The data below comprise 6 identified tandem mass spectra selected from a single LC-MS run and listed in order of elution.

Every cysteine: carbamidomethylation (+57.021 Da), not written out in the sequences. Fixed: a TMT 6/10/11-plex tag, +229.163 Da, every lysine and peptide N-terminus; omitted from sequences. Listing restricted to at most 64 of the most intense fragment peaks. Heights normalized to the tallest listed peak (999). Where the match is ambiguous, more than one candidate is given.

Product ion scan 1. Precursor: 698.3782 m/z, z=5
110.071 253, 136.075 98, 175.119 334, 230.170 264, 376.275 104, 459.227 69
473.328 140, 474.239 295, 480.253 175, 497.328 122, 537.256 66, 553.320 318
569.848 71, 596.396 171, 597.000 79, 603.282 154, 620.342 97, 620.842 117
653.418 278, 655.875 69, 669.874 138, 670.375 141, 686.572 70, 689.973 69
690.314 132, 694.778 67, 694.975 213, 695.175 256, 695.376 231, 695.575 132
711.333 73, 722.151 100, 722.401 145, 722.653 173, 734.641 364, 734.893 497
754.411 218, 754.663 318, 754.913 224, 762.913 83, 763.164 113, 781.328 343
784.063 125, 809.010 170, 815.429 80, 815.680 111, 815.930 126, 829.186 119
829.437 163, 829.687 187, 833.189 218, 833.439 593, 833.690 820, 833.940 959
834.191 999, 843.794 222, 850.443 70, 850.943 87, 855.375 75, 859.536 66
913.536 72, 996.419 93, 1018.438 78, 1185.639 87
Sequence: EDESIRPFKVETSDEEIKDLHQR
Estimated confidence: probable, 90%
Other candidates: n/a
Modifications: only the fixed ones
Matched intensity: 27%
Protein: Epoxide hydrolase 1 (Ephx1, Q9D379)
Location: 44-66
Observed mass: 3486.855 Da
Ion assignments:
110.071: Imm-H
175.119: y1
230.170: whole tag
474.239: b2
480.253: b6 2+
553.320: y4
569.848: y7 2+
597.000: b11 3+
603.282: b3
690.314: b4
694.778: p-H2O 5+
694.975: p-NH3 5+
695.175: p-NH3 5+ isotope
695.376: p-NH3 5+ 2nd isotope
695.575: p-NH3 5+ 3rd isotope
784.063: b16 3+
843.794: y17 3+
850.443: y12 2+
850.943: y12 2+ isotope

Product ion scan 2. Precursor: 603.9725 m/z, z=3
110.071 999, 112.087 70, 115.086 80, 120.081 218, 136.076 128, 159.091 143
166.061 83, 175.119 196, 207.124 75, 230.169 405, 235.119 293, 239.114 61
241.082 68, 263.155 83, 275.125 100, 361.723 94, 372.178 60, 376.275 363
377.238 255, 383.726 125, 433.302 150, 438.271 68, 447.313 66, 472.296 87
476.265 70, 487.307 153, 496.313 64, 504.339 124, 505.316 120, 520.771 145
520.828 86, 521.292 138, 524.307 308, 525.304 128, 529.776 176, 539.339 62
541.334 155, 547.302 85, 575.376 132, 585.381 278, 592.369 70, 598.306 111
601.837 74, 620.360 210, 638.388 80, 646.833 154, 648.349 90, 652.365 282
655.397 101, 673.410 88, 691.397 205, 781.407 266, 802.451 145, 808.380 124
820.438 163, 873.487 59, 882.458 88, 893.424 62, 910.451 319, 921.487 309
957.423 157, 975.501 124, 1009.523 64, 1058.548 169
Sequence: GLSVSEAECTAMGLR
Estimated confidence: probable, 90%
Other candidates: n/a
Modifications: only the fixed ones
Matched intensity: 16%
Protein: Mitochondrial amidoxime-reducing component 1 (Mtarc1, Q9CW42)
Location: 74-88
Observed mass: 1808.896 Da
Ion assignments:
112.087: Imm-R-NH3
175.119: y1
230.169: whole tag
476.265: y4
487.307: b3
547.302: y5
648.349: y6
655.397: b5-H2O
673.410: b5
802.451: b6
808.380: y7
873.487: b7
Likely interfering peptide: FFQEEVIPHHTEWEK [z=4] - y1 376.275, y2 505.316, b2 524.307, b3 652.365, y3 691.397, b4 781.407, y4 820.438, b5 910.451, y5 921.487, b6 1009.523, y6 1058.548

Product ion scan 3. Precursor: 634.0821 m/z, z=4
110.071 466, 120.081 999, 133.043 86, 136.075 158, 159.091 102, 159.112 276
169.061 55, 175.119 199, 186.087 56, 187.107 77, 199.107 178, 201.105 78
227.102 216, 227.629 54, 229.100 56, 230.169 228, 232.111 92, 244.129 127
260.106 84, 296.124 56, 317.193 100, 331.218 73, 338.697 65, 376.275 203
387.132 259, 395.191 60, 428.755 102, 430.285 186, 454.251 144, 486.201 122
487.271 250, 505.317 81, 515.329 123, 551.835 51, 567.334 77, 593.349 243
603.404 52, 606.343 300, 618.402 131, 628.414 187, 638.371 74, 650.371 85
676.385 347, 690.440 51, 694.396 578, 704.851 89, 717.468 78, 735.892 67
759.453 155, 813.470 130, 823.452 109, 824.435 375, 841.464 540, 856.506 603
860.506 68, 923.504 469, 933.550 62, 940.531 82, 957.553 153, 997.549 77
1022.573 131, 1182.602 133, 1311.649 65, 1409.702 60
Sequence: TVYTFVGQPECVVEGALHAAR
Estimated confidence: confident, 99%
Other candidates: n/a
Modifications: only the fixed ones
Matched intensity: 65%
Protein: Formimidoyltransferase-cyclodeaminase (Ftcd, Q91XD4)
Location: 47-67
Observed mass: 2532.299 Da
Ion assignments:
110.071: Imm-H
120.081: Imm-F
133.043: Imm-C(cam)
136.075: Imm-Y
175.119: y1
186.087: internal GQ
199.107: internal PE-CO
227.102: internal PE
227.629: y4 2+
230.169: whole tag
232.111: internal CV-CO
260.106: internal CV
317.193: y3
331.218: b1
387.132: internal PEC
430.285: b2
454.251: y4
486.201: internal PECV
567.334: y5
593.349: b3
638.371: y6
676.385: b4-H2O
694.396: b4
704.851: y13 2+
813.470: a5
823.452: b5-H2O
824.435: y8
841.464: b5
923.504: y9
940.531: b6
997.549: b7
1022.573: y10
1182.602: y11
1311.649: y12

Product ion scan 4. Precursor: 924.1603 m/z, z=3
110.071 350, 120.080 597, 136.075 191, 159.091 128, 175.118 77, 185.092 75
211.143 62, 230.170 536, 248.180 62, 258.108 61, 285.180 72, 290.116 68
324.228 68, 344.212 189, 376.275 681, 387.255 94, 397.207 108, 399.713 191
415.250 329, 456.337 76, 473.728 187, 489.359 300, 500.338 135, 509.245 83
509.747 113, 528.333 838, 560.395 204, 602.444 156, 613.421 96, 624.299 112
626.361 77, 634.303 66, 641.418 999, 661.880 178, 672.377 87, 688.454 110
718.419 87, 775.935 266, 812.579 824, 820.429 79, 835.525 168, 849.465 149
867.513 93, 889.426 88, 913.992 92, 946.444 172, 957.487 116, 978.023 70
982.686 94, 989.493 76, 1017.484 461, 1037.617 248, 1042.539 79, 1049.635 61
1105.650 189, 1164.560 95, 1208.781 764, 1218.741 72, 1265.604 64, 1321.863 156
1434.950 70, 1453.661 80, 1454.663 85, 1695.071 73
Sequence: IVDDCGGAFTMGVIGGGVFQAIK
Estimated confidence: confident, 99%
Other candidates: n/a
Modifications: only the fixed ones
Matched intensity: 33%
Protein: Mitochondrial import inner membrane translocase subunit Tim17-B (Timm17b, Q9Z0V7)
Location: 13-35
Observed mass: 2769.459 Da
Ion assignments:
120.080: Imm-F
230.170: whole tag
290.116: internal TMG
376.275: y1
489.359: y2
560.395: y3
672.377: b4
688.454: y4
835.525: y5
889.426: b6
946.444: b7
989.493: a8
1017.484: b8
1105.650: y9
1164.560: b9
1218.741: y10
1265.604: b10
1453.661: b12
1454.663: b12 isotope
Likely interfering peptide: NALLPEGIPLLLK [z=2] - b2 415.250, b3 528.333, y3 602.444, b4 641.418, y5 812.579, b6 867.513, y7 982.686, b8 1037.617, y9 1208.781, y10 1321.863, y11 1434.950

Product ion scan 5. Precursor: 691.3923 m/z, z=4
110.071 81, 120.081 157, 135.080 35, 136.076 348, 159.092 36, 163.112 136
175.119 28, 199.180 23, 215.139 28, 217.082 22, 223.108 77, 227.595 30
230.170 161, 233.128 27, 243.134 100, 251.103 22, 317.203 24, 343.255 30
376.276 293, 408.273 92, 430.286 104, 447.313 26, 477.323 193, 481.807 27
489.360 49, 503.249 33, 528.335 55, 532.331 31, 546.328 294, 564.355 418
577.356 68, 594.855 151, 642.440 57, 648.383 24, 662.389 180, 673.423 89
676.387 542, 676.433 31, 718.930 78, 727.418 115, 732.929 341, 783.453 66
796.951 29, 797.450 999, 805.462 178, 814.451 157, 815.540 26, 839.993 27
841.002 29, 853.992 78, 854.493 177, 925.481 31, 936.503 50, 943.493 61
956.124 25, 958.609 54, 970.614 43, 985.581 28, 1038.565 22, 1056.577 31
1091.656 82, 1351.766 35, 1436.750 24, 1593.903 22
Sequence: LKDFEPYLEILESYSTK
Estimated confidence: confident, 99%
Other candidates: n/a
Modifications: only the fixed ones
Matched intensity: 72%
Protein: Sphingosine-1-phosphate lyase 1 (Sgpl1, Q8R0X7)
Location: 9-25
Observed mass: 2761.540 Da
Ion assignments:
120.081: Imm-F
136.076: Imm-Y
215.139: internal LE-CO
217.082: internal ES
223.108: internal SY-CO
230.170: whole tag
243.134: internal LE
251.103: internal SY
343.255: b1
376.276: y1
408.273: b3 2+
477.323: y2
481.807: b4 2+
503.249: internal EPYL
546.328: b5 2+
564.355: y3
594.855: b6 2+
676.387: b7 2+
727.418: y4
732.929: b8 2+
797.450: b9 2+
814.451: y5
815.540: b3
853.992: b10 2+
925.481: y6-H2O
943.493: y6
1038.565: y7-H2O
1056.577: y7
1091.656: b5
1351.766: b7
1593.903: b9

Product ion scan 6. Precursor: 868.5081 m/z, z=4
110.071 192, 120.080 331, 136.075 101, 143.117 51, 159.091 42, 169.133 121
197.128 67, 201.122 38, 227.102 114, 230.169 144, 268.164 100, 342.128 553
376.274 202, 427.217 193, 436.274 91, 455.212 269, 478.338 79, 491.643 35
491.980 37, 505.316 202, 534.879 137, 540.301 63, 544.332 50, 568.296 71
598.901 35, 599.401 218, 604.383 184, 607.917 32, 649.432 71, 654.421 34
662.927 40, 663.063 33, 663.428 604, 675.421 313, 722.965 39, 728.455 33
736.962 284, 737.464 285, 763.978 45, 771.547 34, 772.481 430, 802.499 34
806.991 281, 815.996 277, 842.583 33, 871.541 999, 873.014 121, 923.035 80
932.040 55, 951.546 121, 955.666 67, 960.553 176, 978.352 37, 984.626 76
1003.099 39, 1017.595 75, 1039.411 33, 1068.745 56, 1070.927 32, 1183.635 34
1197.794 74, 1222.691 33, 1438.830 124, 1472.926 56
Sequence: KAIALLEQFASMTGIPEDIIPVAVEK
Estimated confidence: confident, 99%
Other candidates: n/a
Modifications: only the fixed ones
Matched intensity: 83%
Protein: Carboxylesterase 1F (Ces1f, Q91WU0)
Location: 375-400
Observed mass: 3470.003 Da
Ion assignments:
120.080: Imm-F
169.133: internal PV-CO
197.128: internal PV
227.102: internal PE
230.169: whole tag
268.164: internal GIP
342.128: internal PED
376.274: y1
436.274: y6 2+
455.212: internal IPED
478.338: b5 2+
505.316: y2
534.879: b6 2+
568.296: internal PEDII
599.401: b7 2+
604.383: y3
654.421: b8-H2O 2+
663.428: b8 2+
675.421: y4
728.455: b9-NH3 2+
736.962: b9 2+
737.464: b9 2+ isotope
771.547: b3
772.481: b10 2+
806.991: b11-H2O 2+
815.996: b11 2+
842.583: b4
871.541: y6
923.035: b13-H2O 2+
932.040: b13 2+
951.546: b14-H2O 2+
955.666: b5
960.553: b14 2+
984.626: y7
1068.745: b6
1197.794: b7
1438.830: y11
1472.926: b9

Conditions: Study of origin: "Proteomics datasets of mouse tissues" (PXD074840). The biological material was derived from Mus musculus. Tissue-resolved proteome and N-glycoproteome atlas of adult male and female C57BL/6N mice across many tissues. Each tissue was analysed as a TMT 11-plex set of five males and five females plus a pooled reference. Conditions of this sample: strain: C57BL/6N; sex: male and female mixed in TMT set. The peptides result from digestion with trypsin. Instrument: Orbitrap Exploris 240 (fragmentation by HCD).